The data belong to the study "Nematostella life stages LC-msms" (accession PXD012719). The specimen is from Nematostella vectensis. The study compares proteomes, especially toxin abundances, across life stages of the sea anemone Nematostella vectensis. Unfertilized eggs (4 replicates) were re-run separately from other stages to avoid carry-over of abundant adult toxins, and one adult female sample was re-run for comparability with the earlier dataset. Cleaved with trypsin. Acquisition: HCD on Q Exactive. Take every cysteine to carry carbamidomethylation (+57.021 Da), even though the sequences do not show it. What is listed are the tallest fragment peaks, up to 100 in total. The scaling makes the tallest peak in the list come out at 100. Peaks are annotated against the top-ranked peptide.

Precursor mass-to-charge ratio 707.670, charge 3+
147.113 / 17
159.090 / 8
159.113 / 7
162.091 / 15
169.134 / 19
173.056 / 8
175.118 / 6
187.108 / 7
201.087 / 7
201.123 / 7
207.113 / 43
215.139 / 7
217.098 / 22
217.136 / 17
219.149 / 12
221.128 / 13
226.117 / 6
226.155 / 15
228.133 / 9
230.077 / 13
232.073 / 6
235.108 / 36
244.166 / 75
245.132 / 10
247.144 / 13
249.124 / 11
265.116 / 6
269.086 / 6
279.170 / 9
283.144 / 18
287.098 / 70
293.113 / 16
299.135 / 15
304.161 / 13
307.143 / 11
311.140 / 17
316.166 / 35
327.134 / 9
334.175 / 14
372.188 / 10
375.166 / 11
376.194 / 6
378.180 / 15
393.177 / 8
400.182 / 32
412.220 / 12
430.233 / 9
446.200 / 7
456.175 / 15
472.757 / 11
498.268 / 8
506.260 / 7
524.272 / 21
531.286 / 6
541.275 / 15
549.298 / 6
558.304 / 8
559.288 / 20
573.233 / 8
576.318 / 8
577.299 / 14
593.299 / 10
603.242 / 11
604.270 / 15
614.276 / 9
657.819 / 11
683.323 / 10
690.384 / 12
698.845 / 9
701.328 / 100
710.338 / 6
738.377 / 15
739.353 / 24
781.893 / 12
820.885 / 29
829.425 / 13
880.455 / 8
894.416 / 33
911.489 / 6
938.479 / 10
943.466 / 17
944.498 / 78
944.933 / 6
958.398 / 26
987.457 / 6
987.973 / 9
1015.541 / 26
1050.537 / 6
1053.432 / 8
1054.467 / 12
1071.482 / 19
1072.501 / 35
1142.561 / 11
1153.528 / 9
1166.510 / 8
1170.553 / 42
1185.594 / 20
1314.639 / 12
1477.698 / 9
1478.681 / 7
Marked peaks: 147.113: y1; 207.113: a2; 217.098: b2-H2O; 235.108: b2; 307.143: y2; 316.166: b3-H2O; 334.175: b3; 372.188: int. ENK; 378.180: y3; 456.175: int. YYE; 593.299: y10²⁺; 603.242: int. FYYE; 604.270: y5; 657.819: y11²⁺; 683.323: y6-H2O; 701.328: y6; 739.353: y12²⁺; 820.885: y13²⁺; 829.425: y7; 894.416: y14²⁺; 943.466: y8; 1072.501: y9; 1185.594: y10; 1314.639: y11; 1477.698: y12
Proposed sequence: FSVFYYEIENKPPEACK
Confidence: 0.99
Elemental formula: C99H141N21O29S
Calculated monoisotopic mass: 2119.9925 Da
Bond coverage: 14 of 16
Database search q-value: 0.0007
Peptide ends: one end was not made by the enzyme